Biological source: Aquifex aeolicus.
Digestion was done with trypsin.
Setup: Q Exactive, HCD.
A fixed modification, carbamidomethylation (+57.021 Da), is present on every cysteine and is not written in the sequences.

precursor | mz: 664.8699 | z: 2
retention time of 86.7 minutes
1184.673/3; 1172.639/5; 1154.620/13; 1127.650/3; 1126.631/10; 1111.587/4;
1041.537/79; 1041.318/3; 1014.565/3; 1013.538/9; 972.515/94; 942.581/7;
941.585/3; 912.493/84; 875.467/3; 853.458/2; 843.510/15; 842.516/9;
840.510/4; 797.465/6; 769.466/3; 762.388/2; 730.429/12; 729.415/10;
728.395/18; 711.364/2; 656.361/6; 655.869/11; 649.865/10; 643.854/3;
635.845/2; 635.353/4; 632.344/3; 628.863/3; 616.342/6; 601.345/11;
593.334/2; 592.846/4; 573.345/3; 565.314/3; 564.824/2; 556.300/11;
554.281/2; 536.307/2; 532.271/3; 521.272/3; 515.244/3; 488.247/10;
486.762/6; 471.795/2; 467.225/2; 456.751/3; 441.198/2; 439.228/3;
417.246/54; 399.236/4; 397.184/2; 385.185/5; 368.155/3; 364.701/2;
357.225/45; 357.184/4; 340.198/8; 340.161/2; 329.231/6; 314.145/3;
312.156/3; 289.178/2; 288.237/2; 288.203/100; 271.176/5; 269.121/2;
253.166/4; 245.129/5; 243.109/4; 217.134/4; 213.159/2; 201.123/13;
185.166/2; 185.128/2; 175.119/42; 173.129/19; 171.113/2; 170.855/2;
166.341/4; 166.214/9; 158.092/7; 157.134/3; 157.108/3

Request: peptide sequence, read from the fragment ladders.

The precursor is at m/z 664.8699, its charge is 2+, and its neutral mass is 1327.725 Da.

y ions in order from the C-terminus, measured from water plus a proton (19.018):
y1 175.119: +156.101 = R
y2 288.203: +113.084 = L/I
y3 417.246: +129.043 = E
y4 532.271: +115.025 = D
y6 728.395: +196.124 = a gap (could be P + V, in either order)
y7 875.467: +147.072 = F
y8 972.515: +97.048 = P
From the final y ion to the full peptide (MH+): 356.22 = a stretch of undetermined residues

b ions, from the N-terminus, starting at a proton (1.007):
b2 201.123: +200.116 = a gap (could be L/I + S, or T + V, in either order)
b3 357.225: +156.102 = R
b5 601.345: +244.120 = a gap (could be F + P, or L/I + M, in either order)
b7 797.465: +196.120 = a gap (could be P + V, in either order)
b8 912.493: +115.028 = D
b9 1041.537: +129.044 = E
b10 1154.620: +113.083 = L/I
Gap from the last b ion to MH+ - H2O: 156.10 = R

From these steps alone: (200.116 Da)RPF(196.120 Da)DELR. Each L may be isoleucine.

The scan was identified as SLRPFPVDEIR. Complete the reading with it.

Gap 200.116 -> SL (200.116)
Gap 196.120 -> PV (196.121)
Its calculated mass is 1327.725 Da, and the precursor gives 1327.725.

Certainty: 99%
Fragment assignments: 175.119 is y1, 288.203 is y2, 417.246 is y3, 532.271 is y4, 728.395 is y6, 364.701 is y6^2, 875.467 is y7, 972.515 is y8, 486.762 is y8^2, 201.123 is b2, 357.225 is b3, 601.345 is b5, 797.465 is b7, 399.236 is b7^2, 912.493 is b8, 456.751 is b8^2, 1041.537 is b9, 521.272 is b9^2, 1154.620 is b10, 157.108 is y1-18, 158.092 is y1-17, 271.176 is y2-17, 515.244 is y4-17, 711.364 is y6-17, 1111.587 is y9-17, 556.300 is y9-17^2, 340.198 is b3-17, 173.129 is a2, 329.231 is a3, 1013.538 is a9, 1126.631 is a10, 655.869 is p-18^2, 656.361 is p-17^2, 217.134 is internal PF-28, 245.129 is internal PF, 312.156 is internal PVD, 441.198 is internal PVDE, 554.281 is internal PVDEI